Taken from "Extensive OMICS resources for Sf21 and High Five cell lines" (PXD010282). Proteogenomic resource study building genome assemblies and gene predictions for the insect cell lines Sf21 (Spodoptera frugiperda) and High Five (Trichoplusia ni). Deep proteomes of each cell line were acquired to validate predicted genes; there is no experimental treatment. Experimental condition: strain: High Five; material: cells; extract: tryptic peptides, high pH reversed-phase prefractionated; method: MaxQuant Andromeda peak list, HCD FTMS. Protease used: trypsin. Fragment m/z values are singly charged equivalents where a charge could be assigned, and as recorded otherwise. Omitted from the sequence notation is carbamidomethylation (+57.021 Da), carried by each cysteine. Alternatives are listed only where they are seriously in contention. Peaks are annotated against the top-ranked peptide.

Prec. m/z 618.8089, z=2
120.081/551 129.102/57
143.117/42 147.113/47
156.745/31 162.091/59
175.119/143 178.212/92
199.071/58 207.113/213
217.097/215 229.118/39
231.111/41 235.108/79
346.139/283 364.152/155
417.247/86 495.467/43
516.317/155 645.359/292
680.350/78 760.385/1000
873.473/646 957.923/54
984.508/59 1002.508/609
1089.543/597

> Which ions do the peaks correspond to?
175.119: y1 +R, 417.247: y3 +IE, 516.317: y4 +V, 645.359: y5 +E, 760.385: y6 +D, 873.473: y7 +I, 1002.508: y8 +Q(deam), 1089.543: y9 +S, 235.108: b2 +FS, 364.152: b3 +Q(deam), 984.508: y8-H2O, 217.097: b2-H2O, 346.139: b3-H2O, 207.113: a2, 229.118: int ID, 120.081: immonium F

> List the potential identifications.
FSQ(deam)IDEVIER [99%]

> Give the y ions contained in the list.
y1, y3, y4, y5, y6, y7, y8 and y9.

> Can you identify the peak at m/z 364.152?
m/z 364.152: b3, the first 3 residues (FSQ), charge 1+.

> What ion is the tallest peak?
mz=760.385; ion=y6; description=the last 6 residues (DEVIER), charge 1+

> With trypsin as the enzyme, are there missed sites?
There are none.